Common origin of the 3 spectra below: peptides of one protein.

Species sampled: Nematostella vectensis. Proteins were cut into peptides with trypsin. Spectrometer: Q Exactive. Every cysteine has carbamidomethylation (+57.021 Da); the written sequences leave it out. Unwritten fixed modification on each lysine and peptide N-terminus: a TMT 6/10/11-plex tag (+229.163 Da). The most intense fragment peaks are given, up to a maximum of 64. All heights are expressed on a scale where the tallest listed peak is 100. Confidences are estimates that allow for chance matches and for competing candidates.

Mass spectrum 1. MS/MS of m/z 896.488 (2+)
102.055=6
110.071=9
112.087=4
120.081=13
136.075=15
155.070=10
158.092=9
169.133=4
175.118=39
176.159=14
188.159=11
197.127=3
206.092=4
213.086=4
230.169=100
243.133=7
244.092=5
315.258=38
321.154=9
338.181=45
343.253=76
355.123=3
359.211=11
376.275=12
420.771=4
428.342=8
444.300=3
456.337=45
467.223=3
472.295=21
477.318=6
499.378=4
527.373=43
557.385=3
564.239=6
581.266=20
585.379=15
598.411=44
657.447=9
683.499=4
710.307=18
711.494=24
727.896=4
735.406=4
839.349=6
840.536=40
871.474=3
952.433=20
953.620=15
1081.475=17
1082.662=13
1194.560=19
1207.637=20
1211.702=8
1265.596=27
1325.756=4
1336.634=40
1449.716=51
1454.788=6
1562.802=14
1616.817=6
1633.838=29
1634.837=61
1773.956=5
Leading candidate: LLAAIQ(+0.98)LEENEYR
Reliability: 99%
Peaks accounted for: 102.055 -> imm(E); 112.087 -> imm(R-NH3); 136.075 -> imm(Y); 158.092 -> y1-NH3; 175.118 -> y1; 230.169 -> whole tag; 243.133 -> int(IQ(+0.98)); 244.092 -> int(EN); 315.258 -> a1; 321.154 -> y2-NH3; 338.181 -> y2; 343.253 -> b1; 428.342 -> a2; 456.337 -> b2; 467.223 -> y3; 499.378 -> a3; 527.373 -> b3; 564.239 -> y4-NH3; 581.266 -> y4; 598.411 -> b4; 683.499 -> a5; 710.307 -> y5; 711.494 -> b5; 839.349 -> y6; 840.536 -> b6; 952.433 -> y7; 953.620 -> b7; 1081.475 -> y8; 1082.662 -> b8; 1194.560 -> y9; 1211.702 -> b9; 1265.596 -> y10; 1325.756 -> b10; 1336.634 -> y11; 1449.716 -> y12; 1454.788 -> b11

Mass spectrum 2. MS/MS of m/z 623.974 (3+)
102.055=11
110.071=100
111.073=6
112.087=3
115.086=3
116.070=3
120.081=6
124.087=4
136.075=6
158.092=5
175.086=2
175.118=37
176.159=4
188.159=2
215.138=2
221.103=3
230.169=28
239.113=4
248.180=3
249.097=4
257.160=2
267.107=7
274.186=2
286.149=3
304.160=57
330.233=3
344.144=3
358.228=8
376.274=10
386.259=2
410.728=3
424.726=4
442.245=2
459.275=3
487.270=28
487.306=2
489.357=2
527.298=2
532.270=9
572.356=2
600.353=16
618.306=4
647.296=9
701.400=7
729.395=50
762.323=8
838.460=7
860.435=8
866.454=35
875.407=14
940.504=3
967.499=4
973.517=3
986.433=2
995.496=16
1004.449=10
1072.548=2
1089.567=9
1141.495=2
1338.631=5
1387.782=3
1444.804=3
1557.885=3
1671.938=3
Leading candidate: QELEHELDDLN(+0.98)ER
Reliability: 99%
Peaks accounted for: 102.055 -> imm(E); 110.071 -> imm(H); 111.073 -> imm(H) iso1; 112.087 -> imm(R-NH3); 158.092 -> y1-NH3; 175.118 -> y1; 230.169 -> whole tag; 239.113 -> int(EH-CO); 249.097 -> int(EH-H2O); 267.107 -> int(EH); 286.149 -> y2-H2O; 304.160 -> y2; 330.233 -> a1; 344.144 -> int(LDD); 358.228 -> b1; 424.726 -> b5-H2O^2+; 459.275 -> a2; 487.270 -> b2; 532.270 -> y4; 572.356 -> a3; 600.353 -> b3; 647.296 -> y5; 701.400 -> a4; 729.395 -> b4; 762.323 -> y6; 838.460 -> a5; 866.454 -> b5; 875.407 -> y7; 967.499 -> a6; 986.433 -> y8-H2O; 995.496 -> b6; 1004.449 -> y8; 1338.631 -> b9

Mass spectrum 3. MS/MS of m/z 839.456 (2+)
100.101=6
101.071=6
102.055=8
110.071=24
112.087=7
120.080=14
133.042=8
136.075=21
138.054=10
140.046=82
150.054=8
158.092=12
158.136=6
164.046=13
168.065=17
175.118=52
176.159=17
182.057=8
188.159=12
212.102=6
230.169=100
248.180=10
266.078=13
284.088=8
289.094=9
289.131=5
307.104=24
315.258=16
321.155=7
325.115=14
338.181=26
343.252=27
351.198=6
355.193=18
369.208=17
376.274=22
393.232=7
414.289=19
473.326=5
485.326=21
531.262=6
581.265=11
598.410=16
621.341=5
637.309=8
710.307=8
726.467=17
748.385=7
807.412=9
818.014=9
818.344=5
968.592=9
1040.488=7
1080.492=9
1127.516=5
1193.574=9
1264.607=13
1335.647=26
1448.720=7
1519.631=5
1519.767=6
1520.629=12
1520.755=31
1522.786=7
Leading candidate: LAAIQLEENEYR
Reliability: 99%
Peaks accounted for: 101.071 -> imm(Q); 102.055 -> imm(E); 112.087 -> imm(R-NH3); 136.075 -> imm(Y); 158.092 -> y1-NH3; 175.118 -> y1; 230.169 -> whole tag; 315.258 -> a1; 321.155 -> y2-NH3; 338.181 -> y2; 343.252 -> b1; 414.289 -> b2; 485.326 -> b3; 581.265 -> y4; 598.410 -> b4; 710.307 -> y5; 726.467 -> b5; 968.592 -> b7; 1080.492 -> y8; 1193.574 -> y9; 1264.607 -> y10; 1335.647 -> y11

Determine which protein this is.
Myosin motor domain-containing protein (NEMVEDRAFT_v1g60683, A7RUF8).

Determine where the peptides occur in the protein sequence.
LLAAIQLEENEYR (27-39), LAAIQLEENEYR (28-39), QELEHELDDLNER (419-431).

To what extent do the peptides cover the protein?
The peptides cover 26 of the 513 residues, i.e. 5%.